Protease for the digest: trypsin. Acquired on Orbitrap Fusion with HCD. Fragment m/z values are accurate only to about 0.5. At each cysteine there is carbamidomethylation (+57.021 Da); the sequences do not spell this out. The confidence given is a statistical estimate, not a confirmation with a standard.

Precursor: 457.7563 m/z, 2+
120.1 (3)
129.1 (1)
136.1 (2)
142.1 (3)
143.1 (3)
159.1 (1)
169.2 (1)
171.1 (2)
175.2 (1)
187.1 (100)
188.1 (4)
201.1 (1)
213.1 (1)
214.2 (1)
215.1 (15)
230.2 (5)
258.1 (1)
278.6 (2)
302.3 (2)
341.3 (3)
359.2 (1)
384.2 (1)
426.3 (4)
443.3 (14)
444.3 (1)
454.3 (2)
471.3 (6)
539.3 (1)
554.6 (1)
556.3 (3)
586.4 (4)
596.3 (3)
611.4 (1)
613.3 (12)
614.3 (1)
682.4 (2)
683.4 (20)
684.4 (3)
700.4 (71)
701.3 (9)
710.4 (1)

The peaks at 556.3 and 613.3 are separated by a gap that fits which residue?
The separation is 57.0, consistent with glycine (G) at residue mass 57.0.

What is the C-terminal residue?
N, asparagine.

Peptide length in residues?
9 residues in total.

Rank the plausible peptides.
TISGLGRPN
Certainty: almost certain

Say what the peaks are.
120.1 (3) ?
129.1 (1) ?
136.1 (2) ?
142.1 (3) ?
143.1 (3) ?
159.1 (1) ?
169.2 (1) ?
171.1 (2) ?
175.2 (1) ?
187.1 (100) a2
188.1 (4) ?
201.1 (1) ?
213.1 (1) ?
214.2 (1) ?
215.1 (15) b2
230.2 (5) y2
258.1 (1) ?
278.6 (2) ?
302.3 (2) ?
341.3 (3) b4-H2O
359.2 (1) ?
384.2 (1) ?
426.3 (4) y4-NH3
443.3 (14) y4
444.3 (1) y4 isotope
454.3 (2) b5-H2O
471.3 (6) ?
539.3 (1) ?
554.6 (1) ?
556.3 (3) y5
586.4 (4) ?
596.3 (3) y6-NH3
611.4 (1) ?
613.3 (12) y6
614.3 (1) y6 isotope
682.4 (2) ?
683.4 (20) y7-NH3
684.4 (3) y7-NH3 isotope
700.4 (71) y7
701.3 (9) y7 isotope
710.4 (1) ?

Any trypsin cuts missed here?
It has none.

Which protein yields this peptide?
ATP synthase subunit b (atpF, A0A7Y7QW15, Sphingomonas sanguinis), residues 212 to 220.